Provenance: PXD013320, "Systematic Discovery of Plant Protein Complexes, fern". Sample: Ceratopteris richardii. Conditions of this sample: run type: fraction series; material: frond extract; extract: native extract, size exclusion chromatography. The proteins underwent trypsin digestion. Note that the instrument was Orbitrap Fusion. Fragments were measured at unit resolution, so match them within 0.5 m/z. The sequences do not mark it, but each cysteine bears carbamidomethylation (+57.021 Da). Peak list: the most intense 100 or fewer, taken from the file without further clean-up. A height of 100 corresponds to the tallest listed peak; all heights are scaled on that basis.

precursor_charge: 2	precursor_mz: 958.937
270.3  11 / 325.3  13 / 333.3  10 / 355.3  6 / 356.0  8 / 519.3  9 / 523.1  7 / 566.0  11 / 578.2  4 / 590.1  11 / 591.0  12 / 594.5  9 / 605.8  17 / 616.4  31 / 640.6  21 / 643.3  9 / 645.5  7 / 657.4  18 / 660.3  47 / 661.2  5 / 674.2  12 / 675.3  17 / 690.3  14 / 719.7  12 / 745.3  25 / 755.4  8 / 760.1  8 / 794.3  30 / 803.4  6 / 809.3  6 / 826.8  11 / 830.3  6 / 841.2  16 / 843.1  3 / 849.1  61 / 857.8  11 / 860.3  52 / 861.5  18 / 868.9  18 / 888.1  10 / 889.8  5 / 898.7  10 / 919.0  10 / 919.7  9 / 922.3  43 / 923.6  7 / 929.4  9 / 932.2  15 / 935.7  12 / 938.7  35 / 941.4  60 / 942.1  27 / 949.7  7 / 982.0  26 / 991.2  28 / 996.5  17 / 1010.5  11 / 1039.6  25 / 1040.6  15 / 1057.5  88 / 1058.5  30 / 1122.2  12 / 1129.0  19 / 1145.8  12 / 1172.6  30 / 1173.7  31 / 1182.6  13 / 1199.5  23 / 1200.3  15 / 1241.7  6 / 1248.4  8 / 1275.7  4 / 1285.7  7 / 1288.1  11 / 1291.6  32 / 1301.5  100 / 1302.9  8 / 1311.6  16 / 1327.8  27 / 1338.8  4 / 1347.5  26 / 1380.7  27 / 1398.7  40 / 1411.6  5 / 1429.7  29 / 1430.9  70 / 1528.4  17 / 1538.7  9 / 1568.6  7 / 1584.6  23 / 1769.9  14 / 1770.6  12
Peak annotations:
333.3,y2 +WK
519.3,y3 +W
590.1,y4 +A
1057.5,y8
1172.6,y9 +D
1301.5,y10 +E
1429.7,y11 +Q
923.6,y15^2+
616.4,b6
745.3,b7 +E
860.3,b8 +D
1199.5,b11 +PEL
1327.8,b12 +Q
1398.7,b13 +A
1584.6,b14 +W
1039.6,y8-H2O
1411.6,y11-H2O
1182.6,b11-NH3
1380.7,b13-H2O
861.5,b8 iso1
1040.6,y8-H2O iso1
1058.5,y8 iso1
Possible sequences:
1. ADSDVQEDPELQAWWK, probability 99%
Molecular formula: C85H121N21O30
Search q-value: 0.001
Taxon: Ceratopteris richardii
Measured neutral mass: 1915.859 Da